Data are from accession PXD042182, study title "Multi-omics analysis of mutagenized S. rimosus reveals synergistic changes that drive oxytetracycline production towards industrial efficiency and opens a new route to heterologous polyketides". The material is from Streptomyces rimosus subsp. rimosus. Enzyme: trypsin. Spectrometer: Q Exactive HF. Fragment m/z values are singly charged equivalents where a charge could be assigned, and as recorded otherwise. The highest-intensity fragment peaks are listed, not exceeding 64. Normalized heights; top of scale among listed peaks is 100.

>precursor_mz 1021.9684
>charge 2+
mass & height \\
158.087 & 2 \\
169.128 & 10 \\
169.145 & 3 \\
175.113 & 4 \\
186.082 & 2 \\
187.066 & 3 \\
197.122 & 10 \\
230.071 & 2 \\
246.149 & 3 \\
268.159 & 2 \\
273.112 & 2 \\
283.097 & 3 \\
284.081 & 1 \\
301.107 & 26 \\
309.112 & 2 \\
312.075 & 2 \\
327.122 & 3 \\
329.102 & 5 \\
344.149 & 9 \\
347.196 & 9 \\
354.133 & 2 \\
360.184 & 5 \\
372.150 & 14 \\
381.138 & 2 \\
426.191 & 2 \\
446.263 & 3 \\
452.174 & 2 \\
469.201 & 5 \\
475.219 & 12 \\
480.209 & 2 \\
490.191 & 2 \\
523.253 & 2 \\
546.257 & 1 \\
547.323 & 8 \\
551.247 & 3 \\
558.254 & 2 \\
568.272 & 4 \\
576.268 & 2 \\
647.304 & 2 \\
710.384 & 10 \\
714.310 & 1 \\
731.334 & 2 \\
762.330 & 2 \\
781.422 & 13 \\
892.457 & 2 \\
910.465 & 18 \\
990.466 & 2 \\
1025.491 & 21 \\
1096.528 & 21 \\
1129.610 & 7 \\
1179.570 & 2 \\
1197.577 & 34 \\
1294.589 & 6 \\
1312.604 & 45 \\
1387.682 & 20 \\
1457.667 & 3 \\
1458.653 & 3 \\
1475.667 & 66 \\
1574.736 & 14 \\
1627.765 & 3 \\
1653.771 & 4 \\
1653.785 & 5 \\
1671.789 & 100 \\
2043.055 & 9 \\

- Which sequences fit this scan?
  {"ADNAPVYDTADEAYTVTAR": 0.99}

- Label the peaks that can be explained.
  372.150: b(4)
452.174: b(5)-NH3
469.201: b(5)
475.219: int. PVYD
547.323: y(5)
551.247: b(6)-NH3
568.272: b(6)
576.268: int. PVYDT
647.304: int. PVYDTA
710.384: y(6)
714.310: b(7)-NH3
731.334: b(7)
781.422: y(7)
892.457: y(8)-H2O
910.465: y(8)
1025.491: y(9)
1096.528: y(10)
1179.570: y(11)-H2O
1197.577: y(11)
1294.589: y(12)-H2O
1312.604: y(12)
1457.667: y(13)-H2O
1458.653: y(13)-NH3
1475.667: y(13)
1574.736: y(14)
1653.771: y(15)-H2O
1671.789: y(15)

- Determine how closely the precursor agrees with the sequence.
  The deviation from the calculated m/z of 1021.9687 is -0.3 ppm.

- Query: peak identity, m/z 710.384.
  m/z 710.384, ion y(6), the last 6 residues (YTVTAR), charge 1+.